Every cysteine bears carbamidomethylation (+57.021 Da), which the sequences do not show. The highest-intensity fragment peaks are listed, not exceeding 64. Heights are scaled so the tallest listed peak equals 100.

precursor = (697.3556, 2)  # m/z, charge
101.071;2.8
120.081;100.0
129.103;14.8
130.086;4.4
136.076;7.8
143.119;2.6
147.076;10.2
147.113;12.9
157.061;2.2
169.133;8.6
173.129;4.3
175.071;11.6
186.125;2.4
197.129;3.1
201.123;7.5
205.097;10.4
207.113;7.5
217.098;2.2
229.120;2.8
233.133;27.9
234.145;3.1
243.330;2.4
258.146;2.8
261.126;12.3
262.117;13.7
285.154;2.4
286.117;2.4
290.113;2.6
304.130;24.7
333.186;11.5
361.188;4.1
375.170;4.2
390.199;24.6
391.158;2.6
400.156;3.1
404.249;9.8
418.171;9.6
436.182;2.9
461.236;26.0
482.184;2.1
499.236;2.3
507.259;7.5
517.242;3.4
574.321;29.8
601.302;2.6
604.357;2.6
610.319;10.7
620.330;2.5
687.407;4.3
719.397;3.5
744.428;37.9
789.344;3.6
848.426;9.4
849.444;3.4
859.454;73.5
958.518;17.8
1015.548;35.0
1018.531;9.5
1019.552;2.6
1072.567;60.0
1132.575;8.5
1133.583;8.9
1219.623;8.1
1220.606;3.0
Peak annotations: 147.113 y1, 390.199 y4, 461.236 y5, 574.321 y6, 687.407 y7, 744.428 y8, 859.454 y9, 958.518 y10, 1015.548 y11, 1072.567 y12, 1219.623 y13, 610.319 y13++, 175.071 b2, 436.182 b5, 129.103 y1-H2O, 130.086 y1-NH3, 258.146 y2-H2O, 157.061 b2-H2O, 304.130 b3-H2O, 418.171 b5-H2O, 517.242 b6-H2O, 147.076 a2, 205.097 int(FG), 262.117 int(FGG), 361.188 int(FGGV), 120.081 imm F
Plausible peptides:
  SSFGGVDGLLAGGEK (99%)
Modified residues: none | Elemental formula: C60H96N16O22 | Monoisotopic mass: 1392.6885 Da | Explained intensity: 73% | Bond coverage: 11 of 14 | Protein match: Keratin, type I cytoskeletal 17 (KRT17, Q04695)

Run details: Source species: Homo sapiens. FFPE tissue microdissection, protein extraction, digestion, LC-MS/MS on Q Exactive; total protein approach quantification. Sample conditions: material: colorectal tissue, microdissected cells (FFPE); clinical group: normal mucosa. Fragmentation by HCD.